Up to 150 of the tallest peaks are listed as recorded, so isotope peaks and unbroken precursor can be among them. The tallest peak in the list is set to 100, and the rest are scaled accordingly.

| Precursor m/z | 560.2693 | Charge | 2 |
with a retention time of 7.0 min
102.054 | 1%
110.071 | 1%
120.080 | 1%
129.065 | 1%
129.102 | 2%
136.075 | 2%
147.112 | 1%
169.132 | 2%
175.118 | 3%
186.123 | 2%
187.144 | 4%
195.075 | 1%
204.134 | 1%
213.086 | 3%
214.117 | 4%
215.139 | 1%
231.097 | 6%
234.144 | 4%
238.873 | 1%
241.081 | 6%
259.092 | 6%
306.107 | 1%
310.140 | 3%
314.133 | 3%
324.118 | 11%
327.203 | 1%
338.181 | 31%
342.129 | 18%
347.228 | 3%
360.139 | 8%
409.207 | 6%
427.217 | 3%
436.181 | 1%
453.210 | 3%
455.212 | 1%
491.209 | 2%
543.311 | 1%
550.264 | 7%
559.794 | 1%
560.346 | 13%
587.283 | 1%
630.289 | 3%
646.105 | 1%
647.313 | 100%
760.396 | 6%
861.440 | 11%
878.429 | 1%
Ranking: {"EETIPPDYR": 0.99}
Elemental formula: C49H74N12O18
Mass error: -0.3 ppm
Share of listed intensity explained: 75%
Bond coverage: 7 of 8
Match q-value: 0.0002
Neutral mass: 1118.524 Da
Order taken from the database: none
Annotated peaks:
ion	m/z
y5	647.313
y2	338.181
b3-H2O	342.129
y7	861.440
b3	360.139
y4	550.264
b2	259.092
a2	231.097
y6	760.396
b2-H2O	241.081
internal TI-CO	187.144
y5-NH3	630.289
y3	453.210
internal PPD	310.140
y1	175.118
internal PD	213.086
Y immonium	136.075
internal TI	215.139
y3-NH3	436.181
b4-H2O	455.212
a1	102.054

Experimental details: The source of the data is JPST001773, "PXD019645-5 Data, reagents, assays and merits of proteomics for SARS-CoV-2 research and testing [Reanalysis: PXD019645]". Protein digestion was performed with trypsin. Acquired on Orbitrap Fusion Lumos.